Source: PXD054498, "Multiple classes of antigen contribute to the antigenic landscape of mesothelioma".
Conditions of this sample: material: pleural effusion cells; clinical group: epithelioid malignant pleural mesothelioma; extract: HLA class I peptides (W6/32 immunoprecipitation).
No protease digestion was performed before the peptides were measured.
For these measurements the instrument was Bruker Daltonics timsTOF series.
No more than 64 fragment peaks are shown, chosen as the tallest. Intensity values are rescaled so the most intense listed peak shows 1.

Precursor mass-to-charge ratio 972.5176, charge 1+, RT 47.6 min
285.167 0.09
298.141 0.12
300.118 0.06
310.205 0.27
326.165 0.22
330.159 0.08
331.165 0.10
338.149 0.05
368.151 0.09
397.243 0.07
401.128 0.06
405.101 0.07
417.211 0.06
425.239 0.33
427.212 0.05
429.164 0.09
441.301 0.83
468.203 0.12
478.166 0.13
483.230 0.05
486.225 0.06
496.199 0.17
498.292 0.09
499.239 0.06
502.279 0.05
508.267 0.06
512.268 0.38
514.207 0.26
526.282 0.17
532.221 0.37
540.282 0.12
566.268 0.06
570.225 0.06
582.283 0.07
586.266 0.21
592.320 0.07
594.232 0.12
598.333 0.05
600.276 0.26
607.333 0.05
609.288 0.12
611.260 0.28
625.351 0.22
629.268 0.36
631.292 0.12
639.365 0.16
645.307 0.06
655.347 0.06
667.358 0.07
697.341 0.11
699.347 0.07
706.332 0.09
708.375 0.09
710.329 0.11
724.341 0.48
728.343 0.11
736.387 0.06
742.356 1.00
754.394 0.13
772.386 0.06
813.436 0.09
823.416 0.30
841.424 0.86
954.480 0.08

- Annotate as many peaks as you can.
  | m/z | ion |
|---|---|
| 441.301 | y4 |
| 330.159 | b3 |
| 417.211 | b4 |
| 532.221 | b5 |
| 629.268 | b6 |
| 742.356 | b7 |
| 841.424 | b8 |
| 625.351 | y6-H2O |
| 514.207 | b5-H2O |
| 611.260 | b6-H2O |
| 724.341 | b7-H2O |
| 823.416 | b8-H2O |
| 813.436 | a8 |
| 954.480 | precursor-H2O |
| 300.118 | internal-SDP |
| 310.205 | internal-PLV |
| 326.165 | internal-DPL |
| 425.239 | internal-DPLV |

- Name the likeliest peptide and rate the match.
  SELSDPLVL
Confidence: 0.99

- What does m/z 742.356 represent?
  That's b7 at m/z 742.356, in other words the first 7 residues (SELSDPL), charge 1+.

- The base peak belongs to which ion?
  m/z 742.356 is labelled b7, which refers to the first 7 residues (SELSDPL), charge 1+.

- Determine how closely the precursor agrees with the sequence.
  Error in ppm: -7.4 (calculated m/z 972.5248).